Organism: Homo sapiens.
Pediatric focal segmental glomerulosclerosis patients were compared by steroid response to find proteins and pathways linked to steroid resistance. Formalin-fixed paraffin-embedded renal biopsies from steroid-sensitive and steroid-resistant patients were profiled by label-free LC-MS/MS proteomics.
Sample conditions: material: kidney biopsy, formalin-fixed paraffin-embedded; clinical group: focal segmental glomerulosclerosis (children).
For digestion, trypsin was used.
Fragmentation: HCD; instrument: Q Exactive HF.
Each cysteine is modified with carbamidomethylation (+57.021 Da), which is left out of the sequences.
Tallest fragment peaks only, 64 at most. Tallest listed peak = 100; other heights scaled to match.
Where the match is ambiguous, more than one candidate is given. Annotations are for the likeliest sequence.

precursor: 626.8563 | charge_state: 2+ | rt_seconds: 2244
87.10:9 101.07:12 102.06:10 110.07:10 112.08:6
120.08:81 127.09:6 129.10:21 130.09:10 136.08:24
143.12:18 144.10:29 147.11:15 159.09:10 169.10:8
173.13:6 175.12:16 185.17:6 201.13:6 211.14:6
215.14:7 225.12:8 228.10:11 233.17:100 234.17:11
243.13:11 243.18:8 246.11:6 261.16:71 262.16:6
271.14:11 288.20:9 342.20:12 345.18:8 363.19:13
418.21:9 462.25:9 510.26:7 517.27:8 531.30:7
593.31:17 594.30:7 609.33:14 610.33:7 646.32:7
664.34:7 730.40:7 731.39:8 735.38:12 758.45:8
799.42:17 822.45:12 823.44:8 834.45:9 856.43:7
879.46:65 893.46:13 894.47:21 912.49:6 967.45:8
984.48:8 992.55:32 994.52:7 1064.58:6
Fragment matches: 102.06 immonium E | 120.08 immonium F | 129.10 y1-H2O+ | 130.09 y1-NH3+ | 147.11 y1+ | 233.17 a2+ | 261.16 b2+ | 345.18 y3-H2O+ | 363.19 y3+ | 418.21 GGK[+27.9949]F internal | 462.25 y4+ | 609.33 y5+ | 822.45 y7+ | 879.46 y8+ | 992.55 y9+
Best hit: LFIGGK[+27.9949]FVESK
Confidence: fairly confident
Chemical formula: C60H93N13O16; Explained intensity: 49%; Bonds covered: 7 of 10; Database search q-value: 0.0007; Source protein: Methylmalonate-semialdehyde/malonate-semialdehyde dehydrogenase [acylating], mitochondrial (ALDH6A1, Q02252); Location: 42-52; Observed mass: 1251.698 Da; Residues whose order the peaks leave open: L1-F2, G5-K6, E9-S10